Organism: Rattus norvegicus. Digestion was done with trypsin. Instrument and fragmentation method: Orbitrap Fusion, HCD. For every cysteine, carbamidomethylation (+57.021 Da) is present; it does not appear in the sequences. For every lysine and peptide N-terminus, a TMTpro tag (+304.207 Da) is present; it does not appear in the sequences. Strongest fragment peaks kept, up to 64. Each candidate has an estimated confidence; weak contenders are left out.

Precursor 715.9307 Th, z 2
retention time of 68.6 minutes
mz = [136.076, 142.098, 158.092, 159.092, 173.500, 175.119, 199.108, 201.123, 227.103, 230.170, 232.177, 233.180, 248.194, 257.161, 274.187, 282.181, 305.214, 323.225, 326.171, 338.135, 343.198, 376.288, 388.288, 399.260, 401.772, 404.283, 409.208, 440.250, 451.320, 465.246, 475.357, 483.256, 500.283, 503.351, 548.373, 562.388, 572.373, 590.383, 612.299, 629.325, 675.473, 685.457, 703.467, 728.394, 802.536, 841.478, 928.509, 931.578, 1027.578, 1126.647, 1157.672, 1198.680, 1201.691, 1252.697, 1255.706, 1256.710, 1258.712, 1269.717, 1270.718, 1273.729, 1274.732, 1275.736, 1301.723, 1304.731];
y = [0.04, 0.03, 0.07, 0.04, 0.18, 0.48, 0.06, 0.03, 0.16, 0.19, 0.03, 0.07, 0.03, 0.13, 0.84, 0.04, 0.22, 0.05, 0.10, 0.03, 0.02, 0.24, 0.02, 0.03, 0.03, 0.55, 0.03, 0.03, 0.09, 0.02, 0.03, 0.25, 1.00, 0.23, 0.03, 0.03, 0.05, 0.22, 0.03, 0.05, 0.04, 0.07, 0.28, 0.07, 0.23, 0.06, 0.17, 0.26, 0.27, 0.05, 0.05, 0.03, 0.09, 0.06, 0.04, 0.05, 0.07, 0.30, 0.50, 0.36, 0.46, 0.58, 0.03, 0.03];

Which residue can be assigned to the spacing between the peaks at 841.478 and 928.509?
The spacing of 87.031 matches serine (S), whose residue mass is 87.032.

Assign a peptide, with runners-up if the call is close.
1. VVSLVEPEVR (99%)

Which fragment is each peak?
y1-NH3 (158.092), y1 (175.119), internal EP-CO (199.108), internal SL (201.123), internal EP (227.103), y2-NH3 (257.161), y2 (274.187), intact tag (305.214), internal VEP (326.171), a1 (376.288), internal VSLV (399.260), b1 (404.283), a2 (475.357), y4-NH3 (483.256), y4 (500.283), b2 (503.351), a3 (562.388), b3-H2O (572.373), b3 (590.383), y5-NH3 (612.299), y5 (629.325), a4 (675.473), b4-H2O (685.457), b4 (703.467), y6 (728.394), b5 (802.536), y7 (841.478), y8 (928.509), b6 (931.578), y9 (1027.578), b8 (1157.672)

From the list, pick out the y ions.
y1, y2, y4, y5, y6, y7, y8 and y9.